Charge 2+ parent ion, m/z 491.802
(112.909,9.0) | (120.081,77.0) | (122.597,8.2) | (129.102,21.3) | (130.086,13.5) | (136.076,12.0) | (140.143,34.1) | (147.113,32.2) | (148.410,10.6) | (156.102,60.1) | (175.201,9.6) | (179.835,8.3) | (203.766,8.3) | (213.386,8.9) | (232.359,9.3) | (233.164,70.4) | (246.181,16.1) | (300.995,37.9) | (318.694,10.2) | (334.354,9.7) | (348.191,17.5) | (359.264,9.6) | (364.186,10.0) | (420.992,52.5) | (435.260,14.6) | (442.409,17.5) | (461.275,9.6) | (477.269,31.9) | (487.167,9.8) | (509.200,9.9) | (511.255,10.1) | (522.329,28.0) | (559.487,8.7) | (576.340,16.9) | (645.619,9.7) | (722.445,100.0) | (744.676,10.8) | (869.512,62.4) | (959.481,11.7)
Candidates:
1. LFK[Lactyl]YLVK | 90%
Mods: lactylation on K3; Monoisotopic mass: 981.5899 Da; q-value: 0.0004; Neutral mass: 981.589 Da
Peaks accounted for: {"immonium F": 120.08, "y1-H2O": 129.10, "y1-NH3": 130.09, "immonium Y": 136.08, "y1": 147.11, "a2": 233.16, "y2": 246.18, "internal-FK[Lactyl]": 348.19, "y3": 359.26, "internal-K[Lactyl]Y": 364.19, "y6²⁺": 435.26, "b3": 461.28, "internal-K[Lactyl]YL": 477.27, "internal-FK[Lactyl]Y": 511.26, "y4": 522.33, "internal-K[Lactyl]YLV": 576.34, "y5": 722.45, "y6": 869.51}

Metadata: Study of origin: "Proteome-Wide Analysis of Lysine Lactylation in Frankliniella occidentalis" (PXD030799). The biological source of the sample is Frankliniella sp. BIOUG14947-G11. Conditions of this sample: material: whole insect; extract: anti-lactyllysine immunoaffinity enrichment. The sample was digested using trypsin. Spectra were recorded on Q Exactive HF using HCD fragmentation.